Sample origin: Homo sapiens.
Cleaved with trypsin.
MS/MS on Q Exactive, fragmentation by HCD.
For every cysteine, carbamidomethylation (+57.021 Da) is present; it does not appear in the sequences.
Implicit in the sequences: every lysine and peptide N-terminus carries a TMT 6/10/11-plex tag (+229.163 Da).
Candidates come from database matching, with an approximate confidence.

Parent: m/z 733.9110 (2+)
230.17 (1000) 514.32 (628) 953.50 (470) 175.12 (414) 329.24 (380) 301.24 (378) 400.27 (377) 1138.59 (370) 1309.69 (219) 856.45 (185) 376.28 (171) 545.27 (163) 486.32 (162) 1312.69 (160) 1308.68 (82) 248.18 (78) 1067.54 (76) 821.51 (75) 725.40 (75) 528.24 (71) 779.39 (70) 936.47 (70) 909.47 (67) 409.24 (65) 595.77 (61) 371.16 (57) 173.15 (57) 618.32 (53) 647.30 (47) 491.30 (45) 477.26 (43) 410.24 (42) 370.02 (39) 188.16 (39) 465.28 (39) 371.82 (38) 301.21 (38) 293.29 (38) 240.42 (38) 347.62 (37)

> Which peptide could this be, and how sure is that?
VANPPLTPASDR
Estimated confidence: almost certain

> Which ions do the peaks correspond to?
175.12 y1 +R; 545.27 y5; 856.45 y8 +PLT; 953.50 y9 +P; 477.26 y9²⁺; 1067.54 y10 +N; 1138.59 y11 +A; 329.24 b1 +V; 400.27 b2 +A; 514.32 b3 +N; 821.51 b6 +PPL; 528.24 y5-NH3; 936.47 y9-NH3; 301.24 a1; 486.32 a3; 725.40 precursor-NH3²⁺; 371.16 int. PASD; 409.24 int. PPLT; 230.17 whole tag

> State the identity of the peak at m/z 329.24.
That peak, m/z 329.24, is b1: the first residue (V), charge 1+.